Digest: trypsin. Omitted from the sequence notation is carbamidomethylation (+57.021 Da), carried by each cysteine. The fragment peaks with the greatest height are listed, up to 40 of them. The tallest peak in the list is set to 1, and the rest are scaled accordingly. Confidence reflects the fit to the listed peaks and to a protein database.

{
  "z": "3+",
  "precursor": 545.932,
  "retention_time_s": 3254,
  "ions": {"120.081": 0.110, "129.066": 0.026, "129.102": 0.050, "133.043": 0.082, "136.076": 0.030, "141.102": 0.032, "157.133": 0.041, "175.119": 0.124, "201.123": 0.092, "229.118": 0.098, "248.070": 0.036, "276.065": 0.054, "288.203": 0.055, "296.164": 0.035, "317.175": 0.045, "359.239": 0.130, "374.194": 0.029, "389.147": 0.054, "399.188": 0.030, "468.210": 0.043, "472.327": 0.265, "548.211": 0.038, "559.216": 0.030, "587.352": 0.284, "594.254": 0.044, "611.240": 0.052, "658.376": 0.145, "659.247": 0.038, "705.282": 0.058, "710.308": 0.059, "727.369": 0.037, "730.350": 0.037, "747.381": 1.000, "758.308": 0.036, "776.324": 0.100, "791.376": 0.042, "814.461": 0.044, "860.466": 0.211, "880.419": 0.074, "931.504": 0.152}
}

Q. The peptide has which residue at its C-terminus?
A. Residue: arginine (R).

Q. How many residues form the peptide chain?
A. 14 residues.

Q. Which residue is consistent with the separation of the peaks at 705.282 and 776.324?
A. They sit 71.042 apart, and that matches alanine (A) (residue mass 71.037).

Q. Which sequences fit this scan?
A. VESCTQAICDLALR (confident)

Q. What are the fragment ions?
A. 133.043 is Imm-C(cam) | 175.119 is y1 | 201.123 is a2 | 229.118 is b2 | 248.070 is internal-SC | 276.065 is internal-CD | 288.203 is y2 | 359.239 is y3 | 374.194 is y6²⁺ | 389.147 is internal-ICD | 472.327 is y4 | 559.216 is b5-H2O | 587.352 is y5 | 705.282 is b6 | 730.350 is y6-NH3 | 747.381 is y6 | 758.308 is b7-H2O | 776.324 is b7 | 860.466 is y7 | 931.504 is y8

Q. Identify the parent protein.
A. Proteasome subunit alpha type (SMACR_01694, A0A8S9A458), residues 109 to 122.

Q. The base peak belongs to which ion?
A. The peak at m/z 747.381 comes from y6, that is, the last 6 residues (CDLALR), charge 1+.

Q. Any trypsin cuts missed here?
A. Missed cleavages: none.

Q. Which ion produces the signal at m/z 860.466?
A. Identity of m/z 860.466: y7 - the last 7 residues (ICDLALR), charge 1+.